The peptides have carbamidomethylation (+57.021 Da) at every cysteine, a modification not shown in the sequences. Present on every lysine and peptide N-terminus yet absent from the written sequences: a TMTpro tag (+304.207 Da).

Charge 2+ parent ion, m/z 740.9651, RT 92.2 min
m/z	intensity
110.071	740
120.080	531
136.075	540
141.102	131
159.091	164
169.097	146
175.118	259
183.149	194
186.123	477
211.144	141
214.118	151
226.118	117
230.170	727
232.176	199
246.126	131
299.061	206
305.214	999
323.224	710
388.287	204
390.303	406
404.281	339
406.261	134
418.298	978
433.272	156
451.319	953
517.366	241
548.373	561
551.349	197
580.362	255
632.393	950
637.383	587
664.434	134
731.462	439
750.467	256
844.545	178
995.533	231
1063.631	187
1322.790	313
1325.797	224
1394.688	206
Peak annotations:
y1 451.319
y2 580.362
y3 637.383
y4 750.467
y7 1063.631
b1 418.298
b2 517.366
b3 632.393
b4 731.462
b5 844.545
a1 390.303
cleaved tag 305.214
Top candidate: IVDVIGEK (confidence 99%)
PTMs: only the fixed ones
Molecular formula: C55[13C]14H119N11[15N]4O19
Cleavages seen: 7 of 7
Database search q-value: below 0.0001
Taxon: Mus musculus
Neutral mass: 1479.916 Da
Stretches of unproven order: none

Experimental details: Source organism: Mus musculus. Sample details: material: chondrocytes; extract: total protein (unenriched); fraction: 09. Cleaved with trypsin. Acquisition instrument: Orbitrap Fusion Lumos.